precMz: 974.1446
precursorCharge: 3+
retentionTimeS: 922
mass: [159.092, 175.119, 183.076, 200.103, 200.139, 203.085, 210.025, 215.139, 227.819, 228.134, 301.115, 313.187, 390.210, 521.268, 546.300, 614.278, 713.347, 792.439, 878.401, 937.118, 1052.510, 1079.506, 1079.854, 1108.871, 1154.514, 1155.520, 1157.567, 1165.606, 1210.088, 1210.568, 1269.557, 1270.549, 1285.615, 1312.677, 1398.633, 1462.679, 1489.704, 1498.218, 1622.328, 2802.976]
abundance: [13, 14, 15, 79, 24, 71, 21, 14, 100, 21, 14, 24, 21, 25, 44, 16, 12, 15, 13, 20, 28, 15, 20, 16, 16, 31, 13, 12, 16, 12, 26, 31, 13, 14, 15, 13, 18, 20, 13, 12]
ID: AVAGEADVPFFSVSGSSFIEMFVGVGASR
Estimated probability: 90%
Monoisotopic mass: 2919.4113 Da | Error: +0.2 ppm | Share of listed intensity explained: 16% | Precursor neutral mass: 2919.412 Da | Stretches of unproven order: A1-D7, P9-S17, I19-M21, F22-V23, G24-V25, G26-S28
Annotation: 175.119 y1; 390.210 y4; 546.300 y6; 614.278 b7; 713.347 b8; 792.439 y8; 1165.606 y11; 1312.677 y12

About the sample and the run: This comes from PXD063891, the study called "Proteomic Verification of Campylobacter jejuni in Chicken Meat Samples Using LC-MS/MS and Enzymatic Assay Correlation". The specimen is from Campylobacter jejuni. Conditions of this sample: material: bacterial colonies isolated from retail chicken meat; medium: selective agar, microaerobic, 37 °C; extract: whole-cell lysate, in-gel trypsin digest. The peptides come from proteins digested with trypsin. Instrument of acquisition: Orbitrap Exploris 240.